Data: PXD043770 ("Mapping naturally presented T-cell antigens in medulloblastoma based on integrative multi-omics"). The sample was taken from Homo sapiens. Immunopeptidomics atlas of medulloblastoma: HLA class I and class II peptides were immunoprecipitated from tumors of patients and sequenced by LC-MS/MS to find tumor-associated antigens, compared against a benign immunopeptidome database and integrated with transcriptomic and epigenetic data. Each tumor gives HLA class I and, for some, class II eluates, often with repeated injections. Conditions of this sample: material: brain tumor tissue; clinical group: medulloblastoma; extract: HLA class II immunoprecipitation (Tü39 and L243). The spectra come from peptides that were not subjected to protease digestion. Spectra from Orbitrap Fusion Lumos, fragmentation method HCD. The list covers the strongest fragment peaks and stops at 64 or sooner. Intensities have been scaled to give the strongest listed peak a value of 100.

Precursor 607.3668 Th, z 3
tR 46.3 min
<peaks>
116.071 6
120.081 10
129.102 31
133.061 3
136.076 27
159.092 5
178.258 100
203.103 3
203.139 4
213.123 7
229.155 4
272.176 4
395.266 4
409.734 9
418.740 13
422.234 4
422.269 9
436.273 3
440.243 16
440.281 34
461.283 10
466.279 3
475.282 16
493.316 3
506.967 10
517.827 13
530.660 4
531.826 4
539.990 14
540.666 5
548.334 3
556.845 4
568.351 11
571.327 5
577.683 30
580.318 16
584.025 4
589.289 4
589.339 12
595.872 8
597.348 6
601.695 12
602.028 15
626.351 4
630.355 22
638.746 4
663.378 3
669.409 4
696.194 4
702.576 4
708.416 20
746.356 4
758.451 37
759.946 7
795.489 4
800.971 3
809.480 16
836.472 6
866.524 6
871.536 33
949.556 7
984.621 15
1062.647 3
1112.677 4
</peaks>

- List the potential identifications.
  (-17.03)-QQRAIKQIIKGRDVIA (99%)

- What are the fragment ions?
  - 203.139: y2+
- 409.734: b7-H2O++
- 418.740: b7++
- 436.273: y8++
- 466.279: b8-H2O++
- 475.282: b8++
- 531.826: b9++
- 548.334: y10-NH3++
- 556.845: y10++
- 580.318: b5+
- 595.872: b10++
- 601.695: parent-NH3+++
- 602.028: parent-NH3+++ M+1
- 630.355: y6+
- 708.416: b6+
- 758.451: y7+
- 759.946: b13++
- 800.971: b14-NH3++
- 809.480: b14++
- 836.472: b7+
- 871.536: y8+
- 949.556: b8+
- 984.621: y9+
- 1062.647: b9+
- 1112.677: y10+